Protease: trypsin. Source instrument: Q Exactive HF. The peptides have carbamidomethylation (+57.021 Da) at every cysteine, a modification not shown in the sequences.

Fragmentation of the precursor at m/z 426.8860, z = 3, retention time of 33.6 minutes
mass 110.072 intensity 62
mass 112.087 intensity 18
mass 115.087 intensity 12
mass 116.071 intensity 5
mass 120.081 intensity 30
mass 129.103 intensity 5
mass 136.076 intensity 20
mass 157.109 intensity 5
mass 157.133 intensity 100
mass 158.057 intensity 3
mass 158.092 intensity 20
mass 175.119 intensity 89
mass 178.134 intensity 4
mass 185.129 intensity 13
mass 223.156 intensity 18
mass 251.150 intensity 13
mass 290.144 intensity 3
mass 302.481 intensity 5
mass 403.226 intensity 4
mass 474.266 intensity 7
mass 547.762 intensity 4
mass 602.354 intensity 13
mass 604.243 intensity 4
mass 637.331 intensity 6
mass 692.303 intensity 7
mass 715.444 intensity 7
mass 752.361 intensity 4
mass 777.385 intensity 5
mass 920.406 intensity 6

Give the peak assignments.
175.119 y1, 290.144 y2, 403.226 y3, 474.266 y4, 637.331 y5, 752.361 y6, 547.762 y9 2+, 185.129 b2, 157.109 y1-H2O, 158.092 y1-NH3, 157.133 a2, 112.087 immonium R-NH3, 136.076 immonium Y

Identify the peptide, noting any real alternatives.
ALADRDYALDR
Estimated confidence: 99%
Not ruled out: none found

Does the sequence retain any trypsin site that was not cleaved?
After R5; 1 in total.

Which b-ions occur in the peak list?
b2.